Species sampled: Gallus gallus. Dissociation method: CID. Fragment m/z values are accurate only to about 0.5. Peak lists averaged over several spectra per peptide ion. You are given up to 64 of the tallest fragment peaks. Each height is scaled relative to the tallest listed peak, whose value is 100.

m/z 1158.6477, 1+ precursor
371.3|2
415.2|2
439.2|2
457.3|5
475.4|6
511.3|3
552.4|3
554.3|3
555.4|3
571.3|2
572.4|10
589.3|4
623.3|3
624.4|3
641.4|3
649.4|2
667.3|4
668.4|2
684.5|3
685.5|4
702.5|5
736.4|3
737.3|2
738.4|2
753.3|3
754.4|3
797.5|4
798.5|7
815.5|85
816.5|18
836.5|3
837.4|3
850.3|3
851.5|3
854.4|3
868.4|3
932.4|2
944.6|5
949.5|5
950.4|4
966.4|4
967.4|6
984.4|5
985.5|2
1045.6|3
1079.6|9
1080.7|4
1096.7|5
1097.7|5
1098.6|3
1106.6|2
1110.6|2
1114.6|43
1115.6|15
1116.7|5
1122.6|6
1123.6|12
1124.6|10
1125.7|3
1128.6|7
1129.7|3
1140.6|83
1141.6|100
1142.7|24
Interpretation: LTELLNSNVR [99%]
Chemical formula: C49H87N15O17 | Explained intensity: 49% | Cleavages seen: 1 of 9 | Organism: Gallus gallus
What each peak is: 815.5: y_7, 572.4: y_5-NH3, 1140.6: precursor-H2O, 1141.6: precursor-NH3, 816.5: y_7+i